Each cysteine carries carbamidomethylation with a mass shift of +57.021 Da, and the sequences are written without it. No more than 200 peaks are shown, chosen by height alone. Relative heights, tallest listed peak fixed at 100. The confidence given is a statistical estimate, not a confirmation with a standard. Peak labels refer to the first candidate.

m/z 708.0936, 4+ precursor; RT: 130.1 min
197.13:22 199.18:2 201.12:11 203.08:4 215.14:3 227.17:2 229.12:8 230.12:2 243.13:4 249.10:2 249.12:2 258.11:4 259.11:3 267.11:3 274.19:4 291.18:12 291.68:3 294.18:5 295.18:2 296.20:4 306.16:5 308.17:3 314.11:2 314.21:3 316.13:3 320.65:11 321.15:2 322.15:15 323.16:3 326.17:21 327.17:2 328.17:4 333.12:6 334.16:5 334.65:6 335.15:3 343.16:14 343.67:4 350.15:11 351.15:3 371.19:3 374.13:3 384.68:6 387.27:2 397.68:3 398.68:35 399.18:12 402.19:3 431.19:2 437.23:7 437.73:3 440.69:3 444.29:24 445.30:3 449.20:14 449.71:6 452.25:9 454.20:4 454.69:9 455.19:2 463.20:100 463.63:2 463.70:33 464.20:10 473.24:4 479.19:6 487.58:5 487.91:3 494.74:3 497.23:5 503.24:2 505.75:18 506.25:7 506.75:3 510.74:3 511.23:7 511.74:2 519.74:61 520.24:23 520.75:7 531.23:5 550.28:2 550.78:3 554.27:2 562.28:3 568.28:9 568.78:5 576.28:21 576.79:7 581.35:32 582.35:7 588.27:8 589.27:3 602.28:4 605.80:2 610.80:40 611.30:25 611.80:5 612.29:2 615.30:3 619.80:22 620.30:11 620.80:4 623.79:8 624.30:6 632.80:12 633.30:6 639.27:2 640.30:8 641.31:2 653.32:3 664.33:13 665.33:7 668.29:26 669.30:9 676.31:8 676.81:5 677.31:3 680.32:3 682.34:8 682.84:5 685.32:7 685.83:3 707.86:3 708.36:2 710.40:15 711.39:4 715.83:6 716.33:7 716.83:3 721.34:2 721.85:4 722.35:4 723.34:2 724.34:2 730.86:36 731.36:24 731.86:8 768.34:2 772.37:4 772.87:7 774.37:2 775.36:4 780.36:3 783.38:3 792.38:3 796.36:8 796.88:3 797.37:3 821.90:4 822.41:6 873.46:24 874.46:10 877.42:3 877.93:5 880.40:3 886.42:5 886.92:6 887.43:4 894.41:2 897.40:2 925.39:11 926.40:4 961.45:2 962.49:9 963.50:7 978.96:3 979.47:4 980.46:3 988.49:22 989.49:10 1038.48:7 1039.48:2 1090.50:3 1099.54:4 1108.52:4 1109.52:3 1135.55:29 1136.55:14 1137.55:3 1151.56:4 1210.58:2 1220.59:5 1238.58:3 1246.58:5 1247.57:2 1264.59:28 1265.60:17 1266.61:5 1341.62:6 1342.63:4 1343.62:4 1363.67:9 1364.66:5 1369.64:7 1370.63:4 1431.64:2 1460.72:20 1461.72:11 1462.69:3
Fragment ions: 274.19 -> y2 +VR, 387.27 -> y3 +L, 444.29 -> y4 +G, 581.35 -> y5 +H, 291.18 -> y5²⁺, 710.40 -> y6 +E, 873.46 -> y7 +Y, 437.23 -> y7²⁺, 988.49 -> y8 +D, 494.74 -> y8²⁺, 1135.55 -> y9 +F, 568.28 -> y9²⁺, 1264.59 -> y10 +E, 632.80 -> y10²⁺, 1363.67 -> y11 +V, 682.34 -> y11²⁺, 1460.72 -> y12 +P, 730.86 -> y12²⁺, 487.58 -> y12³⁺, 402.19 -> b3 +MNR, 531.23 -> b4 +E, 668.29 -> b5 +H, 334.65 -> b5²⁺, 398.68 -> b6²⁺ +Q, 925.39 -> b7 +E, 463.20 -> b7²⁺, 1038.48 -> b8 +L, 519.74 -> b8²⁺, 1151.56 -> b9 +L, 576.28 -> b9²⁺, 1238.58 -> b10 +S, 619.80 -> b10²⁺, 1369.64 -> b11 +M, 685.32 -> b11²⁺, 783.38 -> b13²⁺ +PV, 978.96 -> b16²⁺ +EFD, 1246.58 -> y10-H2O, 623.79 -> y10-H2O²⁺, 721.85 -> y12-H2O²⁺, 454.20 -> b7-H2O²⁺, 454.69 -> b7-NH3²⁺, 510.74 -> b8-H2O²⁺, 511.23 -> b8-NH3²⁺, 1220.59 -> b10-H2O, 610.80 -> b10-H2O²⁺, 676.31 -> b11-H2O²⁺, 774.37 -> b13-H2O²⁺, 503.24 -> a4, 640.30 -> a5, 897.40 -> a7, 197.13 -> PV internal, 199.18 -> LL-CO internal, 201.12 -> LS internal, 215.14 -> EL-CO internal, 227.17 -> LL internal, 229.12 -> VE internal, 230.12 -> QE-CO internal, 243.13 -> EL internal, 249.10 -> EH-H2O internal, 258.11 -> QE internal, 267.11 -> EH internal, 296.20 -> LLS-H2O internal, 314.21 -> LLS internal, 316.13 -> SMP internal, 326.17 -> PVE internal, 328.17 -> MPV internal, 371.19 -> QEL internal, 473.24 -> PVEF internal, 588.27 -> PVEFD internal, 291.68 -> y5²⁺ iso1, 327.17 -> PVE internal iso1, 335.15 -> b5²⁺ iso1, 399.18 -> b6²⁺ iso1, 437.73 -> y7²⁺ iso1, 445.30 -> y4 iso1, 455.19 -> b7-NH3²⁺ iso1, 463.70 -> b7²⁺ iso1, 464.20 -> b7²⁺ iso2, 487.91 -> y12³⁺ iso1, 511.74 -> b8-NH3²⁺ iso1, 520.24 -> b8²⁺ iso1, 520.75 -> b8²⁺ iso2, 568.78 -> y9²⁺ iso1, 576.79 -> b9²⁺ iso1, 582.35 -> y5 iso1, 589.27 -> PVEFD internal iso1, 611.30 -> b10-H2O²⁺ iso1, 611.80 -> b10-H2O²⁺ iso2, 612.29 -> b10-H2O²⁺ iso3, 620.30 -> b10²⁺ iso1, 620.80 -> b10²⁺ iso2, 624.30 -> y10-H2O²⁺ iso1, 633.30 -> y10²⁺ iso1, 641.31 -> a5 iso1, 669.30 -> b5 iso1, 676.81 -> b11-H2O²⁺ iso1, 677.31 -> b11-H2O²⁺ iso2, 682.84 -> y11²⁺ iso1, 685.83 -> b11²⁺ iso1, 722.35 -> y12-H2O²⁺ iso1, 731.36 -> y12²⁺ iso1, 731.86 -> y12²⁺ iso2, 874.46 -> y7 iso1, 926.40 -> b7 iso1, 989.49 -> y8 iso1, 1039.48 -> b8 iso1, 1136.55 -> y9 iso1, 1137.55 -> y9 iso2, 1265.60 -> y10 iso1, 1266.61 -> y10 iso2, 1370.63 -> b11 iso1, 1461.72 -> y12 iso1
Plausible peptides:
  MNREHQELLSMPVEFDYEHGLVR, probability 99%
Modified residues: none
Formula: C123H189N35O38S2
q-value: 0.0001
Organism: Caenorhabditis elegans
Residues whose order the peaks leave open: M1-R3, V22-R23

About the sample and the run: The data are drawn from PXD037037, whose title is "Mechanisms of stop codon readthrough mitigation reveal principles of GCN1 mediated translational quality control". Species listed for the study: Caenorhabditis elegans and Homo sapiens. The study examines how metazoan cells clear proteins made by stop codon readthrough into the 3′UTR, involving the BAG6 chaperone complex and the ribosome collision sensor GCN1. Proteomics covers affinity pull-downs (GFP-Trap interactome and mRNA pull-down of a YFP reporter) from C. elegans and samples from human HEK293 cells. Peptides were generated by digestion with trypsin. Spectra were recorded on Q Exactive HF using HCD fragmentation.